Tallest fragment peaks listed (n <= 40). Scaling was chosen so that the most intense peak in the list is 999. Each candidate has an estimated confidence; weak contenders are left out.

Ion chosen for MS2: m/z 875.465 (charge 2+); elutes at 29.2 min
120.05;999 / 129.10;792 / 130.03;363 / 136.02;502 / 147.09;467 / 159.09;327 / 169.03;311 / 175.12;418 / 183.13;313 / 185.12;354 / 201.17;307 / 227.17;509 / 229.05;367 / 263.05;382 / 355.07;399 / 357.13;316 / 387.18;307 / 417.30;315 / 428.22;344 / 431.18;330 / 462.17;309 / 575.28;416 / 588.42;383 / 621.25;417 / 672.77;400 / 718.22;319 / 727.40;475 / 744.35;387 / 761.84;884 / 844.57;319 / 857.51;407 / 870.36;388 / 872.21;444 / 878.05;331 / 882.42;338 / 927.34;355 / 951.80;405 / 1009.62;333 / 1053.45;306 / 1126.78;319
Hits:
* FDLQVEHPYTFLLK, possible, 60%
Neutral mass: 1748.915 Da
Assigned peaks: 129.10 is y1-H2O, 136.02 is imm. Y, 147.09 is y1, 263.05 is b2, 621.25 is y5, 744.35 is y12++

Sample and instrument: Organisms in this study: Drosophila melanogaster and Homo sapiens. Sample details: strain: S2. The protease used was trypsin. MS instrument: Orbitrap Fusion. Fragment m/z values are accurate only to about 0.5.